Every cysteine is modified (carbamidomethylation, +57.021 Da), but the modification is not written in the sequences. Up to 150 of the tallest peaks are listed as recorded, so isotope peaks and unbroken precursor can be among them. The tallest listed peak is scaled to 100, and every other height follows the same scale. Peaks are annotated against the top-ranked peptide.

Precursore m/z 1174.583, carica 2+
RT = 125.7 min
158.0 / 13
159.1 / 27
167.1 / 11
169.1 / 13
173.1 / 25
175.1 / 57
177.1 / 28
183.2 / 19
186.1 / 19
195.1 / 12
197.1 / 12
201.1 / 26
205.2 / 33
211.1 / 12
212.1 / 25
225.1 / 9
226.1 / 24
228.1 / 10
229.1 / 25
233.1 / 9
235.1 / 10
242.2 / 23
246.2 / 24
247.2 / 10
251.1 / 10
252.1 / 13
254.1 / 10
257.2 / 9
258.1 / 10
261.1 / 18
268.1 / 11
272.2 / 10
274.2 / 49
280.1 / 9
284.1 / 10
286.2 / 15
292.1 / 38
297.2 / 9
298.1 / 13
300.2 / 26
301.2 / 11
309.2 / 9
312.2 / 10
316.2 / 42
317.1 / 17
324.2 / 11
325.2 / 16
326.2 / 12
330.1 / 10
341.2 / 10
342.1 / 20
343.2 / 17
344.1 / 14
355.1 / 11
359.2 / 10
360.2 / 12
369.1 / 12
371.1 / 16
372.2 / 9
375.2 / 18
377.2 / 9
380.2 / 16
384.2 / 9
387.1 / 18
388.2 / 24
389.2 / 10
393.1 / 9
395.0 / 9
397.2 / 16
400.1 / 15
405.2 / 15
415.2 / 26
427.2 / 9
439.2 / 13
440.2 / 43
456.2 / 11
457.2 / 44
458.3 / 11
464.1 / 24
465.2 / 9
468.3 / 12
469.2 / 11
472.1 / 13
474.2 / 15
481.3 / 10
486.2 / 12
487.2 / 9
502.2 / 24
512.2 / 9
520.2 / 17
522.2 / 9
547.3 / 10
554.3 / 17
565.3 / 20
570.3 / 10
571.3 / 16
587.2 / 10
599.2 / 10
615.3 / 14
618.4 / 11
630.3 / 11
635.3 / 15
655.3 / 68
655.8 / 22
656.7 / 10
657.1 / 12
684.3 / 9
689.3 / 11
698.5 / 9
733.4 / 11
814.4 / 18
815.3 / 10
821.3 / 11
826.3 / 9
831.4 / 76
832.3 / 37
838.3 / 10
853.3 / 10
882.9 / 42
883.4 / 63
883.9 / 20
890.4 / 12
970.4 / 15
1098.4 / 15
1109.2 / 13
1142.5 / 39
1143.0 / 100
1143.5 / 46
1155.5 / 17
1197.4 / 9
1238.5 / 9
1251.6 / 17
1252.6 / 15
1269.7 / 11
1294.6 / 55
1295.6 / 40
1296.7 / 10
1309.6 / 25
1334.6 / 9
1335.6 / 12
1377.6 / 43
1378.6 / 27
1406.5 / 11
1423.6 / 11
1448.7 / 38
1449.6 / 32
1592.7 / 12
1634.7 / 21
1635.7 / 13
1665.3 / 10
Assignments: 158.0 (y1-NH3), 159.1 (imm. W), 175.1 (y1), 177.1 (a2), 205.2 (b2), 228.1 (y2-H2O), 229.1 (y2-NH3), 246.2 (y2), 274.2 (b3-H2O), 292.1 (b3), 342.1 (y3-H2O), 360.2 (y3), 377.2 (a4), 387.1 (b4-H2O), 405.2 (b4), 439.2 (y4-H2O), 440.2 (y4-NH3), 457.2 (y4), 458.3 (y4 M+1), 502.2 (b5-H2O), 520.2 (b5), 554.3 (y5-NH3), 571.3 (y5), 615.3 (b6-H2O), 814.4 (y7-NH3), 815.3 (y7-NH3 M+1), 831.4 (y7), 832.3 (y7 M+1), 890.4 (b8)
Best match: GFSIDLWAM(+15.99)PVQRPYNPNAR [0.99]
Modified residues: oxidation on M9
Elemental formula: C106H158N30O29S
Calculated monoisotopic mass: 2347.1532 Da
Explained intensity: 26%
Backbone bonds with an ion: 11 of 19
Neutral mass: 2347.151 Da
Order not shown by the fragments: G1-F2, L6-A8, M9-R13, P14-Y15

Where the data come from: Sample species: Escherichia coli. Conditions of this sample: material: cells. Protein digestion was performed with trypsin. Run on Orbitrap Fusion Lumos. Fragment masses are of low resolution, good to about 0.5 m/z.